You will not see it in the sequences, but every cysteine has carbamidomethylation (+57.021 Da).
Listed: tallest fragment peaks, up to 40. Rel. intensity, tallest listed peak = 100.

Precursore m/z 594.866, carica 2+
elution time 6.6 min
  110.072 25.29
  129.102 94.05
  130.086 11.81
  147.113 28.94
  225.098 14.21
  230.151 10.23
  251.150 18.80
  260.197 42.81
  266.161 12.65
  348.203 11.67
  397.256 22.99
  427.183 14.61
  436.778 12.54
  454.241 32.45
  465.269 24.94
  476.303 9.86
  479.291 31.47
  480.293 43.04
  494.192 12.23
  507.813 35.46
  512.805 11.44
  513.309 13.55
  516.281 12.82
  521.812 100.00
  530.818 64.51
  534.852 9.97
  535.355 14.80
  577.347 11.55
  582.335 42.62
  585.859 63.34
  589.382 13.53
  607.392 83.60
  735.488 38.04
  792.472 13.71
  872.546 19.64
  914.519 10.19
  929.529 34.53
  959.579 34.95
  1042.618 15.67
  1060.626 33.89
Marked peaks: 110.072 -> imm(H) | 129.102 -> y1-H2O | 130.086 -> y1-NH3 | 147.113 -> y1 | 225.098 -> internal-SH | 230.151 -> b2 | 251.150 -> internal-LH | 260.197 -> y2 | 266.161 -> internal-HK | 348.203 -> internal-PLH | 397.256 -> y3 | 436.778 -> y7(2+) | 454.241 -> b4 | 465.269 -> b8(2+) | 480.293 -> y8(2+) | 512.805 -> b9-H2O(2+) | 513.309 -> b9-H2O(2+) isotope | 521.812 -> b9(2+) | 530.818 -> y9(2+) | 582.335 -> b5 | 585.859 -> p-H2O(2+) | 607.392 -> y5 | 735.488 -> y6 | 792.472 -> b7 | 872.546 -> y7 | 929.529 -> b8 | 959.579 -> y8 | 1042.618 -> b9 | 1060.626 -> y9
Candidate: KTSHKPLHLK, probability 99%
Mods: none; Matched intensity: 85%; From protein: Zinc finger MIZ domain-containing protein 1 (ZMIZ1, Q9ULJ6); Position in protein: 645-654; Organism: Homo sapiens; Order taken from the database: P6-L7

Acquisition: Taxonomy: Homo sapiens. Recorded for this sample: strain: SUP-B15; material: cells; extract: HLA class I bound peptides (immunoprecipitation); method: Q Exactive. Peptide fragmentation: HCD.